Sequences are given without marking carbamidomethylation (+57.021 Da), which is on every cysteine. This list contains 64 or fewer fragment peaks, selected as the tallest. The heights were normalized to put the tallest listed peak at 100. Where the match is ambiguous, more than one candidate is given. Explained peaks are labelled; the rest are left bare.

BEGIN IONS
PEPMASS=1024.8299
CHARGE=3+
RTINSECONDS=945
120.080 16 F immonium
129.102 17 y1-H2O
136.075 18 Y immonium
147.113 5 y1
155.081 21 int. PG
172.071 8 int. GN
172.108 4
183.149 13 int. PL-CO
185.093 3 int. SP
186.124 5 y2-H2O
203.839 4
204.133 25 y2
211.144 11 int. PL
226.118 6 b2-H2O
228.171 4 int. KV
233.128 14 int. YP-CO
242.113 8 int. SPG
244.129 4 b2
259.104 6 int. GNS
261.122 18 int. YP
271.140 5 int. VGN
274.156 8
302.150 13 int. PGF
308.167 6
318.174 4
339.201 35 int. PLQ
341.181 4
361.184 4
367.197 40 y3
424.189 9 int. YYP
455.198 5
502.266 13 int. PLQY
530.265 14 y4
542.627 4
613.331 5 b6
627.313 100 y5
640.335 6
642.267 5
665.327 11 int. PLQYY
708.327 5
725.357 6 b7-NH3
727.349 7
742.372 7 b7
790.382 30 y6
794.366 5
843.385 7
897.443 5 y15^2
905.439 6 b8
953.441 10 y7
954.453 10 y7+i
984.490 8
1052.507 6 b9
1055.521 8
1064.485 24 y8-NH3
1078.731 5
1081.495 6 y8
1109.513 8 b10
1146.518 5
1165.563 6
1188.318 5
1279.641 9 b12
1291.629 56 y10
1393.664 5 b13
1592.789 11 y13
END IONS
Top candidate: DKVGNVEYFGLGNSPGFPLQYYPYYGK 99%
Modified residues: none
Molecular formula: C147H202N32O41
Theoretical neutral mass: 3071.4705 Da
Mass error: -0.9 ppm
Explained intensity: 85%
Backbone bonds with an ion: 18 of 26
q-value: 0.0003
Neutral mass: 3071.468 Da

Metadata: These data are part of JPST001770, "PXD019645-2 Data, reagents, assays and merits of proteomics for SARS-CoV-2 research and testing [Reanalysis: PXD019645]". The digesting enzyme was trypsin. MS instrument: Orbitrap Fusion Lumos.